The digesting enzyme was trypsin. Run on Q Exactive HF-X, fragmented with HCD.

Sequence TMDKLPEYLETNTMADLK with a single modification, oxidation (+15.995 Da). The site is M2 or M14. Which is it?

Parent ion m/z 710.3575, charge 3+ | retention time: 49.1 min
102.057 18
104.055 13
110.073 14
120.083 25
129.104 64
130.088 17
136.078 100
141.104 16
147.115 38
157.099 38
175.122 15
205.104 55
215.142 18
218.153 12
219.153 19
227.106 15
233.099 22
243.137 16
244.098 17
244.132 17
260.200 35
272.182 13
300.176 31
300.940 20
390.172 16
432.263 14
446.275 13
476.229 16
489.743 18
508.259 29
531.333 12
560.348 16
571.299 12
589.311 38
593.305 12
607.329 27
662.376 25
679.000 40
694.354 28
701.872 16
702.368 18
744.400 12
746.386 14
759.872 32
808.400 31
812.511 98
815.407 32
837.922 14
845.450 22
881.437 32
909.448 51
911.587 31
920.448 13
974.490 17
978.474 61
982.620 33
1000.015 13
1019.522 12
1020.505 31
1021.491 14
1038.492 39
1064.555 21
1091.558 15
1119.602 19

M14 bears the modification, and the peptide is TMDKLPEYLETNTM[Oxidation]ADLK. Evidence: y8 at 909.448, b8 at 978.474 and y9 at 1038.492. Fits M14. Does not fit M2.

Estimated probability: 90%
Peak labels:
102.057  imm E
104.055  imm M
129.104  y1-H2O
130.088  y1-NH3
136.078  imm Y
147.115  y1
205.104  a2
233.099  b2
260.200  y2
390.172  internal-PEY
476.229  b4
489.743  b8 2+
571.299  b5-H2O
589.311  b5
593.305  y5
694.354  y6
744.400  y7-CH4SO
759.872  b13-H2O 2+
808.400  y7
815.407  b7
845.450  y8-CH4SO
909.448  y8
974.490  y9-CH4SO
978.474  b8
1038.492  y9
1091.558  b9